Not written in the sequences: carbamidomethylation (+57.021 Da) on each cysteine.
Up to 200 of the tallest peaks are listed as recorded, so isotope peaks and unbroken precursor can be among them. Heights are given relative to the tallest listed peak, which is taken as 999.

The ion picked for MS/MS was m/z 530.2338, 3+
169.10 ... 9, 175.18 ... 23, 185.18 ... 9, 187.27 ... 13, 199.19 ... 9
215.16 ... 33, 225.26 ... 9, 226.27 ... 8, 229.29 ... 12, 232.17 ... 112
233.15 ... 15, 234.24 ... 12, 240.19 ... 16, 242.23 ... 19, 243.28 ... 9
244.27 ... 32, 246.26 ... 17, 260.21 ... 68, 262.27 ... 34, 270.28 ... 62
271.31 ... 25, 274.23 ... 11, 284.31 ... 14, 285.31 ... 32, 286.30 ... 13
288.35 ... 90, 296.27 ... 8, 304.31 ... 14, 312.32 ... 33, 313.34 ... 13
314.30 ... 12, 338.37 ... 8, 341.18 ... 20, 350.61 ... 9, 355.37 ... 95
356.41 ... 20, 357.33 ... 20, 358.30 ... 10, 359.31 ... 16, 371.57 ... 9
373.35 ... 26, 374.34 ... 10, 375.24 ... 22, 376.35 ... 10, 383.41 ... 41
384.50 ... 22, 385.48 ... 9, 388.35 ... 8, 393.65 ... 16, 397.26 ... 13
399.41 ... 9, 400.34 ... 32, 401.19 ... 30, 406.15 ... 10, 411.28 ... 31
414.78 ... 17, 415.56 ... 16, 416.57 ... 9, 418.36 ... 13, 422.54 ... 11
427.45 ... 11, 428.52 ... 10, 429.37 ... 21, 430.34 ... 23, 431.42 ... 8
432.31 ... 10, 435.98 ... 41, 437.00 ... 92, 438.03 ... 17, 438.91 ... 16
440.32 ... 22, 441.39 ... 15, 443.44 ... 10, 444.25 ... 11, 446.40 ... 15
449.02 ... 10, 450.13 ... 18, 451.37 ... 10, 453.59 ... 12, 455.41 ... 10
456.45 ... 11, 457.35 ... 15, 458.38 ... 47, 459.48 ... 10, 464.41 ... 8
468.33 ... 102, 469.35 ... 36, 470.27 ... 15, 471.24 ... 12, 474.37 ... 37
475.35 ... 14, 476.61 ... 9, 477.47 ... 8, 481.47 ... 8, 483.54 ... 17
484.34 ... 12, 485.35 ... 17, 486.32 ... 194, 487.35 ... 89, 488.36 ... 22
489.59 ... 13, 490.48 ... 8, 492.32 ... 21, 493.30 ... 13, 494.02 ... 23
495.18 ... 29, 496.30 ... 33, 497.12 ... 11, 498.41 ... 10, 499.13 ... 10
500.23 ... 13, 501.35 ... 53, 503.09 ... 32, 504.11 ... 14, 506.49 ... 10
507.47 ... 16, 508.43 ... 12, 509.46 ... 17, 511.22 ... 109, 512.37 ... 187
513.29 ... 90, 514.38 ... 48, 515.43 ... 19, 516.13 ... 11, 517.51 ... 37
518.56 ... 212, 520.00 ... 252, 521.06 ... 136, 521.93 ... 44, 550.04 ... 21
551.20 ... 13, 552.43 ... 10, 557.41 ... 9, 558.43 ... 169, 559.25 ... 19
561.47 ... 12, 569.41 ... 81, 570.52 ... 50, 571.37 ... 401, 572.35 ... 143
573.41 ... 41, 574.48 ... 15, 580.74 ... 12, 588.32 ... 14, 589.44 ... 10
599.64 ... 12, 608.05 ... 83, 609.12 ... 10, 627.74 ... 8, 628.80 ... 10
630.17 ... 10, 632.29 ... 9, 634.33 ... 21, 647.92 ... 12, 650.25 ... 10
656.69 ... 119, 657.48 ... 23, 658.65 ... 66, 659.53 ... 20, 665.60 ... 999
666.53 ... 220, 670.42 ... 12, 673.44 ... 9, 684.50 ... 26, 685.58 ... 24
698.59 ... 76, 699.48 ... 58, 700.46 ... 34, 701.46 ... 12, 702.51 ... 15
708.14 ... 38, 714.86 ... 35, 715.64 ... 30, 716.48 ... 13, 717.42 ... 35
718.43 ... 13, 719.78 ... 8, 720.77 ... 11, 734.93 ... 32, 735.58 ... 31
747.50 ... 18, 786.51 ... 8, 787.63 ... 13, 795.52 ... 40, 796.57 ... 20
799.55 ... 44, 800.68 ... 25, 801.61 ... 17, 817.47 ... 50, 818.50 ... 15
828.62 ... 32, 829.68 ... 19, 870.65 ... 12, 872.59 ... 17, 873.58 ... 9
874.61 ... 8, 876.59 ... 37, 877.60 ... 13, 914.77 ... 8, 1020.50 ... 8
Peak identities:
175.18  y1 +R
312.32  y2 +H
411.28  y3 +V
468.33  y4 +G
569.41  y5 +T
437.00  y7^2 +CE[Methyl]
558.43  y9^2 +NE
608.05  y10^2 +V
665.60  y11^2 +D
260.21  b2 +CV
375.24  b3 +D
474.37  b4 +V
717.42  b6 +NE
571.37  b5-17
232.17  a2
469.35  y4 isotope
475.35  b4 isotope
572.35  b5-17 isotope
718.43  b6 isotope
Assignment: CVDVNECE[Methyl]TGVHR
Est. probability: 0.85
Mods: methylation on E8 | Elemental formula: C62H101N21O24S2 | Intensity explained: 33% | Cleavages seen: 9 of 12 | Organism: Homo sapiens | Order taken from the database: C1-V2, N5-E6, C7-E8

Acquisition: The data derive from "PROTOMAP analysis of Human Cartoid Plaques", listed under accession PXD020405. Taxon: Homo sapiens. The sample: material: carotid atherosclerotic plaque tissue; clinical group: carotid atherosclerosis; method: SDS-PAGE in-gel tryptic digest, label-free LC-MS/MS; fraction: gel band 3. Protein cleavage by trypsin. The spectra were recorded with CID fragmentation. Fragment masses are of low resolution, good to about 0.5 m/z.